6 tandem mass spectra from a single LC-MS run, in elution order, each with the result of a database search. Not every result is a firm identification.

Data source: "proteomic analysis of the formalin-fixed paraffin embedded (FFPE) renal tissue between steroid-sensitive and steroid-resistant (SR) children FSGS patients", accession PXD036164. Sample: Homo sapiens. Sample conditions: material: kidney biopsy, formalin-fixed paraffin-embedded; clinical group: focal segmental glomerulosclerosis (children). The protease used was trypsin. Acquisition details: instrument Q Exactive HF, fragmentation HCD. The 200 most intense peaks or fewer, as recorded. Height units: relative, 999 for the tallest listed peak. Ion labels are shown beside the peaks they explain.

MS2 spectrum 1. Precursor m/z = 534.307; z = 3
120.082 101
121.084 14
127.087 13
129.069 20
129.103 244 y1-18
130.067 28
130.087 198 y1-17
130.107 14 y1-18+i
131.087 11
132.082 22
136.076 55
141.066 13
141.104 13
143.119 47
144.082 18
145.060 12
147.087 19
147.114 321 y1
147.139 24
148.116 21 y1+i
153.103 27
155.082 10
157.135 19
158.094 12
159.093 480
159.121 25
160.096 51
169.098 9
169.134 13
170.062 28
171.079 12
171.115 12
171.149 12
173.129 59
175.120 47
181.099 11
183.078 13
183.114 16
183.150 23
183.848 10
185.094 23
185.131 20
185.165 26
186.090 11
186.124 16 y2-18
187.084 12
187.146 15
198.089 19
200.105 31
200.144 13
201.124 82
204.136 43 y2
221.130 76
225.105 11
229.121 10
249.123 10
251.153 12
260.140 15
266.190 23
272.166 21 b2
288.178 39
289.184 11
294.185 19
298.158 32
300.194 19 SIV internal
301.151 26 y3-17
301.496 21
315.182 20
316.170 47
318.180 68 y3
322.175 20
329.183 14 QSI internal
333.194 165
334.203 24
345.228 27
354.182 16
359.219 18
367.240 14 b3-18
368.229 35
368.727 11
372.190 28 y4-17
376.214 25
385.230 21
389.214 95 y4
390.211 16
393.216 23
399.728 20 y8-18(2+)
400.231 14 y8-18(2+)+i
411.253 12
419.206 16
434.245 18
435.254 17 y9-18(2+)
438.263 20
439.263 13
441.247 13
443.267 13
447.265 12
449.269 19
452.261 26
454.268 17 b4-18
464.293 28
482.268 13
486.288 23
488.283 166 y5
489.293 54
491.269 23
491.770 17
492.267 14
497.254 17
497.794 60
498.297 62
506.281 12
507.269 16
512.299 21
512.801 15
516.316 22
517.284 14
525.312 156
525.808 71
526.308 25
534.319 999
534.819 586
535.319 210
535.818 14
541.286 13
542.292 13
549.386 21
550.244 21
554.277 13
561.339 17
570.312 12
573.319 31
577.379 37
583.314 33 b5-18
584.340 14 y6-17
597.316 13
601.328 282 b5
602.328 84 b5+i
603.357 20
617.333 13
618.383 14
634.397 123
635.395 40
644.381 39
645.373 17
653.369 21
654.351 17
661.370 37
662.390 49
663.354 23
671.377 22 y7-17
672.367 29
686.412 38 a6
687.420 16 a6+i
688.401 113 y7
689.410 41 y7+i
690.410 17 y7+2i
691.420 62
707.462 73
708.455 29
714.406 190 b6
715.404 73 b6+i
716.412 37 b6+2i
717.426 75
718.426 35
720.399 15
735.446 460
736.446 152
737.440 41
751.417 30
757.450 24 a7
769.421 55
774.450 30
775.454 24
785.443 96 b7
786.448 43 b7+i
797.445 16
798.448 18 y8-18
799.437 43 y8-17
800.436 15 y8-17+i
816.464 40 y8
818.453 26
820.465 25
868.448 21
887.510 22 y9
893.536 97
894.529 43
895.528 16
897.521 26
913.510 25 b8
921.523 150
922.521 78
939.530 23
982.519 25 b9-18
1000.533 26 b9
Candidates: {"K(me)ELSEIAQSIVANGK": "60%", "KE(me)LSEIAQSIVANGK": "20%", "KELSE(me)IAQSIVANGK": "10%"}
Localization is not certain.

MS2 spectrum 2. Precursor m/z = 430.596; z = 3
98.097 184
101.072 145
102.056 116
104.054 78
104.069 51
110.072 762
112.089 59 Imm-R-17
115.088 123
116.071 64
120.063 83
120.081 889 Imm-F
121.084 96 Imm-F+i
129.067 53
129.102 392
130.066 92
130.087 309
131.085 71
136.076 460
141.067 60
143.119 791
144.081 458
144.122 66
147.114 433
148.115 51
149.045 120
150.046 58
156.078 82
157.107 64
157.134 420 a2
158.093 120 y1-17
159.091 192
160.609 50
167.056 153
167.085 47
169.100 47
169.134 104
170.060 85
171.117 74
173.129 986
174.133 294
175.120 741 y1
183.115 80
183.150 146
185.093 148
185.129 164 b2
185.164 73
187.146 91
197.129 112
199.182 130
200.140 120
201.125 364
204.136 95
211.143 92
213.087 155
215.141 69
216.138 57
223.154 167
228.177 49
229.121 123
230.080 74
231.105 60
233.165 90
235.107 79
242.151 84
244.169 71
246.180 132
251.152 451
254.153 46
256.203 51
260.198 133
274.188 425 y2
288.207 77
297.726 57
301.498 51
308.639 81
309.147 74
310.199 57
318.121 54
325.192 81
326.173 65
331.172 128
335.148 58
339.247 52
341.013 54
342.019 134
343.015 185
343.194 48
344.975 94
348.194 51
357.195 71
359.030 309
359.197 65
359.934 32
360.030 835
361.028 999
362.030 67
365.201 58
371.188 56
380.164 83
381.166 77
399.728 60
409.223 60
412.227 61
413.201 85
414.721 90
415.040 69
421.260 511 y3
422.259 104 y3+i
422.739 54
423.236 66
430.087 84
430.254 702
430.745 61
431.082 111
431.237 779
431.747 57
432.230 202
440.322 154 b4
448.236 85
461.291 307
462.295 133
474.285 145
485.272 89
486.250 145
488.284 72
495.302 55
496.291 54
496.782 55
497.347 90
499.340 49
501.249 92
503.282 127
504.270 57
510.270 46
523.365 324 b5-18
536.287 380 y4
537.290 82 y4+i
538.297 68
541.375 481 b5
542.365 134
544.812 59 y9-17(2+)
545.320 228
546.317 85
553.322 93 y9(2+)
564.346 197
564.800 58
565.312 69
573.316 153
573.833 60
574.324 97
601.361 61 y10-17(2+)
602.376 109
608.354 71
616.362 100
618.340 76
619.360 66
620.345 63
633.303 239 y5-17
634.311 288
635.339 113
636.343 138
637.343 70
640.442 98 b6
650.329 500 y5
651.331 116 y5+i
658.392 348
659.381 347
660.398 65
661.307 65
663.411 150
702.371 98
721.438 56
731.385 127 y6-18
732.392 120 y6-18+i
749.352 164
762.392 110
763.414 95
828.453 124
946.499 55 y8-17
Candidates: {"AIK(me)LTVNDFVR": "85%"}

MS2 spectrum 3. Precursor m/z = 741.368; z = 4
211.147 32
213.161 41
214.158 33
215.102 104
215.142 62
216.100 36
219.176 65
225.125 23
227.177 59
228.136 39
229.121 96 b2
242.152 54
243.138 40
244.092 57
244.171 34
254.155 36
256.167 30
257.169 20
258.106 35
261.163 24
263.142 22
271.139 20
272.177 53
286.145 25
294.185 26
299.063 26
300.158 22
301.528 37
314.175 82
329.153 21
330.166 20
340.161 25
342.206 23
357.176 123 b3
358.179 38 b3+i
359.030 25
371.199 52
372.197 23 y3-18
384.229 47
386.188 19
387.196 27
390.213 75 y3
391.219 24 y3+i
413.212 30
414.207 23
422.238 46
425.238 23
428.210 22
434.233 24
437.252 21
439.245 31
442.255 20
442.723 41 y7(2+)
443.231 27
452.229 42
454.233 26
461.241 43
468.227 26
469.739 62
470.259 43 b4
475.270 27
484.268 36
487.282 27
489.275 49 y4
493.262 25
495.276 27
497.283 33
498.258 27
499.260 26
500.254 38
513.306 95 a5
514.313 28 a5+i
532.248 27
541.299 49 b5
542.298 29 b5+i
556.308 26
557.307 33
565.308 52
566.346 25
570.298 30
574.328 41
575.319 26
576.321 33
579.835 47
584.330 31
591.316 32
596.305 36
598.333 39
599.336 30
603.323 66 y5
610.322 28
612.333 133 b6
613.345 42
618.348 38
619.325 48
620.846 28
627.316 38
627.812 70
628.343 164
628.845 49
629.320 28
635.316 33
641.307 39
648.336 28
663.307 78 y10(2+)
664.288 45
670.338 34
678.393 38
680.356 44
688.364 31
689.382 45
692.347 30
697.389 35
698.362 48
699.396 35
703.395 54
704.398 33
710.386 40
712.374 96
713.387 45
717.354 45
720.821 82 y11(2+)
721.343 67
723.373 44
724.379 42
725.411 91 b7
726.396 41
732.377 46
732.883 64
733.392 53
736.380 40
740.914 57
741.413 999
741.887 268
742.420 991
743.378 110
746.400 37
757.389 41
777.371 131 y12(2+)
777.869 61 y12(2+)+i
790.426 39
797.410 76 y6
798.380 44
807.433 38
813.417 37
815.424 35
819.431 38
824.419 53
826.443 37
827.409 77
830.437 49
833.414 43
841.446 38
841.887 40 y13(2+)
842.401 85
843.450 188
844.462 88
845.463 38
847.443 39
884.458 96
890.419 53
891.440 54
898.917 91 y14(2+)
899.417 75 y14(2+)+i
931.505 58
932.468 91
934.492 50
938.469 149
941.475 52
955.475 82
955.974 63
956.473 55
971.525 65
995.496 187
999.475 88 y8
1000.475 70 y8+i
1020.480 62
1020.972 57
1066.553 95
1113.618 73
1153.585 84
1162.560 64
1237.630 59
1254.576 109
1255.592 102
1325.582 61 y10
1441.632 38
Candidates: {"VEQIAAIAQELNELDYYDSH(cam)NVNTR": "70%"}

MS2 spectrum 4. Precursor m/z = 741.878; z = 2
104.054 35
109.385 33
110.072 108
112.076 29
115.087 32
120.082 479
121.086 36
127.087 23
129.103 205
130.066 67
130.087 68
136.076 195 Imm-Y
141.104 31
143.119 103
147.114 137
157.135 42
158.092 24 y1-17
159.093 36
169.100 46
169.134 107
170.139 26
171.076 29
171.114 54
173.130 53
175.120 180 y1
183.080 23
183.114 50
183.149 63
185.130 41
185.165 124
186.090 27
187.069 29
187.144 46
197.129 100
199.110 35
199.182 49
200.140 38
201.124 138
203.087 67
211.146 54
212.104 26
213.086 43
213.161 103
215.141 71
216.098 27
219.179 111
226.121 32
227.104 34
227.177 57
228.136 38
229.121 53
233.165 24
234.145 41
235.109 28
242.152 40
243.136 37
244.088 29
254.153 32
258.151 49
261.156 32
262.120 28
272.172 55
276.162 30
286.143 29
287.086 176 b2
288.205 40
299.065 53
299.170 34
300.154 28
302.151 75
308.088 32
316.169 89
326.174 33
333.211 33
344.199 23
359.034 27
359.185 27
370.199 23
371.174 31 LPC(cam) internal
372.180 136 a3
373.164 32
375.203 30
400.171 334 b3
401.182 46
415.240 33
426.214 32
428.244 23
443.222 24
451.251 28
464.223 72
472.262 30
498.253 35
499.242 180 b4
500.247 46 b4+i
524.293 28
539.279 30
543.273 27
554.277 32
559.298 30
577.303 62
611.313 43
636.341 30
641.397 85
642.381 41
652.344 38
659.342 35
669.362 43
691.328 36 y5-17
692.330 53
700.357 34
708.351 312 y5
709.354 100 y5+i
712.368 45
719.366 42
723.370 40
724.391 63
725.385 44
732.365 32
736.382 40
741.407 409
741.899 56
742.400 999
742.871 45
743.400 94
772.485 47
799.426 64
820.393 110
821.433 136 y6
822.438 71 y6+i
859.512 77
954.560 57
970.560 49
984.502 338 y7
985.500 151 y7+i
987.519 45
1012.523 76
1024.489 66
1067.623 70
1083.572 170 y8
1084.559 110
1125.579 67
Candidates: {"(fo)-EEIVYLPC(cam)IYR": "90%"}

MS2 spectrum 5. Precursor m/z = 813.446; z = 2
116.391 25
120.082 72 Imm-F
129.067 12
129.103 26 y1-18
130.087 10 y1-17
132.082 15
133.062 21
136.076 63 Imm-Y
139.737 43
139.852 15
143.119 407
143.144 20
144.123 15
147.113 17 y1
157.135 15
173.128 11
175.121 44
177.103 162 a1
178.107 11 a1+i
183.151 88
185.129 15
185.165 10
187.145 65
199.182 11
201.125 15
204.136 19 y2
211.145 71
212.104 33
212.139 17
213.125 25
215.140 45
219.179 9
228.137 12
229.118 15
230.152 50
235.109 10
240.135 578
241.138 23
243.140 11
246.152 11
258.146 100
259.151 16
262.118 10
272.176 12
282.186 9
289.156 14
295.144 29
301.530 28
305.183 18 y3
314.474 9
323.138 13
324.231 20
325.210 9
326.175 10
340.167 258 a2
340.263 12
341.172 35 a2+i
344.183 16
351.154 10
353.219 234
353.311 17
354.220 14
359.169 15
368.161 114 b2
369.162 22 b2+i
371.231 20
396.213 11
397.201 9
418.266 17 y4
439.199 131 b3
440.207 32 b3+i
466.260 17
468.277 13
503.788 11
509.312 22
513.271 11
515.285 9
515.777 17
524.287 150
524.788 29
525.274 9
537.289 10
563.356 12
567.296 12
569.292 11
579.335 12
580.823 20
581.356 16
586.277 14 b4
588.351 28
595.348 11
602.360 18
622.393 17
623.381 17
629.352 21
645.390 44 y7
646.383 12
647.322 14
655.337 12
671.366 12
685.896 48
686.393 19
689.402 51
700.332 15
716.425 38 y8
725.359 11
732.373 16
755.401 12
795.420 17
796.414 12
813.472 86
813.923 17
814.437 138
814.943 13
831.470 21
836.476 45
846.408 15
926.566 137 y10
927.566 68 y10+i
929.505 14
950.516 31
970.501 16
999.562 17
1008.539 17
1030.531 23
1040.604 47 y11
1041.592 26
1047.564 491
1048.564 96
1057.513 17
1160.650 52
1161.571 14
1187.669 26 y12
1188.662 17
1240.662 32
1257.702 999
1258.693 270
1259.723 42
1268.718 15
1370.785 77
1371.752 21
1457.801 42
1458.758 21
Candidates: {"(cam)-FYAFNPLAGGLLTGK": "75%"}

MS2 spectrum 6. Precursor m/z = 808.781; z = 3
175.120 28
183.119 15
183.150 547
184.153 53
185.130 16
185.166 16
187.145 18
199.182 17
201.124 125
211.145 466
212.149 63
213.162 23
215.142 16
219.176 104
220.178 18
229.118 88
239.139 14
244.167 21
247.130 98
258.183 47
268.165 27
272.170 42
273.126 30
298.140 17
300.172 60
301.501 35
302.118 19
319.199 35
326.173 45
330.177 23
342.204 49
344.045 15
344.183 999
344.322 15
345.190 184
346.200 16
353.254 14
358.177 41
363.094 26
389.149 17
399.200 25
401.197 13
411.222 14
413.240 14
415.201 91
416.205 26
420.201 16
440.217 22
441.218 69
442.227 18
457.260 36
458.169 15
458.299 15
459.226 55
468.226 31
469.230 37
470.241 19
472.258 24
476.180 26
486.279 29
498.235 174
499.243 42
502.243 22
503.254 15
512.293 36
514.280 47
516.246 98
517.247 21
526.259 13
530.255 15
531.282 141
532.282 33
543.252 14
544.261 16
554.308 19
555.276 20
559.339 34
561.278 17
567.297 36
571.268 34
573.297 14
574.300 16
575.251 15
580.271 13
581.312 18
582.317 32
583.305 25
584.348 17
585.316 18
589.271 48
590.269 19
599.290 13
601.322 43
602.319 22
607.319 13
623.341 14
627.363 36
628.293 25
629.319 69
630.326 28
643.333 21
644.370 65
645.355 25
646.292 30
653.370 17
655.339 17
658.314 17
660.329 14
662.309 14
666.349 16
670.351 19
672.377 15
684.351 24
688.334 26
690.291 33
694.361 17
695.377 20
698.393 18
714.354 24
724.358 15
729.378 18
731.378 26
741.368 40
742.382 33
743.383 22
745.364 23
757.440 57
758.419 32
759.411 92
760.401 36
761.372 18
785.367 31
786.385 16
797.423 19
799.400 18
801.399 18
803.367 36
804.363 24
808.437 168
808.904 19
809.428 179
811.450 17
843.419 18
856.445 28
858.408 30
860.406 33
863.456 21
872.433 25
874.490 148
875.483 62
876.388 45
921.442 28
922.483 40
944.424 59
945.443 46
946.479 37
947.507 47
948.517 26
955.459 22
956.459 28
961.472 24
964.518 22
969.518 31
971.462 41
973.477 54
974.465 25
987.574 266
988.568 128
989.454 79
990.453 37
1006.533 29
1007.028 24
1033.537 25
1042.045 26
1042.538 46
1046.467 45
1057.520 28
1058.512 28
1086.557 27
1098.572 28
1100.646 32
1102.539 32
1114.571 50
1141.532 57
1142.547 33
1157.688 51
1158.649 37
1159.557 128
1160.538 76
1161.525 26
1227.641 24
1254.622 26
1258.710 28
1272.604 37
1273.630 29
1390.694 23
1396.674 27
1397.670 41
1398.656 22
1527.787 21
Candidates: none found